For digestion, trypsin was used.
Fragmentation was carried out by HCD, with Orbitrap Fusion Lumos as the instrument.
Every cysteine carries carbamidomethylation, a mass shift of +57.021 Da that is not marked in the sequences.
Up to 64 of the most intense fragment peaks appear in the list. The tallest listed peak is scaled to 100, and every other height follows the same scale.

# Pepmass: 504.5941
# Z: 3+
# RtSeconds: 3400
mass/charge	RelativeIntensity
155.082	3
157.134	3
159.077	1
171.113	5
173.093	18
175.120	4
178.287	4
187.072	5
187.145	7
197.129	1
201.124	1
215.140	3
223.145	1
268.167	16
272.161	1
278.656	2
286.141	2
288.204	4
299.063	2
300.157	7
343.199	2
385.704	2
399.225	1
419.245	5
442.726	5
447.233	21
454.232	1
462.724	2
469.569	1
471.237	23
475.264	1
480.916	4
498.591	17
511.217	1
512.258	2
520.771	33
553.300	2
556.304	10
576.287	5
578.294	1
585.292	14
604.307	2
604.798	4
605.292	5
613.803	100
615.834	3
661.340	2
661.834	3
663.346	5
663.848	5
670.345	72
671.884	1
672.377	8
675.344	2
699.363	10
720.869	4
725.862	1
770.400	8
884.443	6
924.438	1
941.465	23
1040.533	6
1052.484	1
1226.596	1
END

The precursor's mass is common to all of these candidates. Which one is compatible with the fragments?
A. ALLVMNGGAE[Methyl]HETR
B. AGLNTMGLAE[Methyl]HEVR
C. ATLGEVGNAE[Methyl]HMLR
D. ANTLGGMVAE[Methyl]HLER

C, which is ATLGEVGNAE[Methyl]HMLR. Counting the matched b and y ions gives 2 for A, 2 for B, 21 for C and 4 for D.

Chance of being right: 90%
Fragment annotation:
mz,ion
155.082,b2-18
159.077,int(GE-28)
171.113,int(LG)
173.093,b2
175.120,y1
187.072,int(GE)
187.145,int(TL-28)
197.129,int(TL-18)
215.140,int(TL)
268.167,b3-18
272.161,int(TLG)
278.656,y4^2+
286.141,int(GEV)
288.204,y2
300.157,int(LGE)
343.199,b4
385.704,y6^2+
399.225,int(LGEV)
419.245,y3
442.726,y7^2+
447.233,y12^3+
454.232,b5-18
462.724,y8-17^2+
471.237,y8^2+
480.916,y13^3+
498.591,prec-18^3+
512.258,y9-17^2+
520.771,y9^2+
553.300,b6-18
556.304,y4
576.287,y10-18^2+
585.292,y10^2+
604.798,y11-18^2+
605.292,y11-17^2+
613.803,y11^2+
661.340,y12-18^2+
661.834,y12-17^2+
670.345,y12^2+
699.363,y5
720.869,y13^2+
770.400,y6
884.443,y7
924.438,y8-17
941.465,y8
1040.533,y9
1226.596,y11